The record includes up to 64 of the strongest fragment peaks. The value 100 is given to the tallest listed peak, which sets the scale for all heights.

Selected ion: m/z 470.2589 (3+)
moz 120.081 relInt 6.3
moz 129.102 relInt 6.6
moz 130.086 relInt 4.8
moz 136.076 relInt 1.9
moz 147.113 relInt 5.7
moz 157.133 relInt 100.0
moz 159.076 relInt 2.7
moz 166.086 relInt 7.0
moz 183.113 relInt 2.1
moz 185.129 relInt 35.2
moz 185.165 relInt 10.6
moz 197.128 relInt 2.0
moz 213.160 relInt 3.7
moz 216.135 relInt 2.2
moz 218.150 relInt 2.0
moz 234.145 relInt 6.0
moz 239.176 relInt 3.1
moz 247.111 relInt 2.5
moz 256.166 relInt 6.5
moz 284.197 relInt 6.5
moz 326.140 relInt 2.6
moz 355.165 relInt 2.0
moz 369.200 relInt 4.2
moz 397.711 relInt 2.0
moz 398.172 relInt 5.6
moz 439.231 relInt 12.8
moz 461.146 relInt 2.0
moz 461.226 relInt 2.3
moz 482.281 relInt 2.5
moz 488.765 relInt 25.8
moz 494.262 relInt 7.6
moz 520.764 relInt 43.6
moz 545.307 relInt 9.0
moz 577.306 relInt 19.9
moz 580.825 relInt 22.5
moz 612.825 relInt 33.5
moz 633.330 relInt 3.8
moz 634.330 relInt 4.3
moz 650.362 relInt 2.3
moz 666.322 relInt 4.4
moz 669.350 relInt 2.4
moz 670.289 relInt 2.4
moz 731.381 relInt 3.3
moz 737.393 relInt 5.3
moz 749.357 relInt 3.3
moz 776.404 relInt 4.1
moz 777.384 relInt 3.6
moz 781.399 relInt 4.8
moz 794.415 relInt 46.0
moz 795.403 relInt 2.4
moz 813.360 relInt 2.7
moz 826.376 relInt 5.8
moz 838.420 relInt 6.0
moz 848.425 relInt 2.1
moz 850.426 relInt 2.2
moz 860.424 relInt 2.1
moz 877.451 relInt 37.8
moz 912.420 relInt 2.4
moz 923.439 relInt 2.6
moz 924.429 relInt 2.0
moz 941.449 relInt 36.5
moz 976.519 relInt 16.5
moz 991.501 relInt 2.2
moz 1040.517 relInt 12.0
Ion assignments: y1 +K 147.113, y2 +S 234.145, y4 +PY 494.262, y5 +R 650.362, y6 +S 737.393, y6^2 369.200, y7 +G 794.415, y7^2 397.711, y8 +M(ox) 941.449, y9 +V 1040.517, y9^2 520.764, y10^2 +L 577.306, y11^2 +A 612.825, b2 +AL 185.129, b3 +A 256.166, y1-H2O 129.102, y1-NH3 130.086, y2-H2O 216.135, y5-NH3 633.330, y7-H2O 776.404, y7-NH3 777.384, y8-CH4SO 877.451, y8-H2O 923.439, y8-NH3 924.429, y9-CH4SO 976.519, y9-CH4SO^2 488.765, y10-CH4SO^2 545.307, y11-CH4SO^2 580.825, a2 157.133, internal LV-CO 185.165, internal LV 213.160, internal VM(ox) 247.111, internal ALV 284.197, imm(Y) 136.076
Proposed sequence: ALALVM(ox)GSRPYSK
Estimated probability: 0.99
Modifications: oxidation on M6 | Mass error: +0.3 ppm | Matched intensity: 83% | Cleavages seen: 10 of 12 | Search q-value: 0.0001 | Protein: peptidylprolyl isomerase (KIW84_070097, A0A9D4ZTX9) | Position in protein: 182-194 | Measured neutral mass: 1407.755 Da | Residues the ladder does not order: A1-L2, P10-Y11

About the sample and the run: The sample under study is from Lathyrus oleraceus. The sample: material: chloroplast membrane fraction; extract: sucrose gradient membrane fraction, in-gel tryptic digest. The protease used was trypsin. The measurements were made on Orbitrap Eclipse.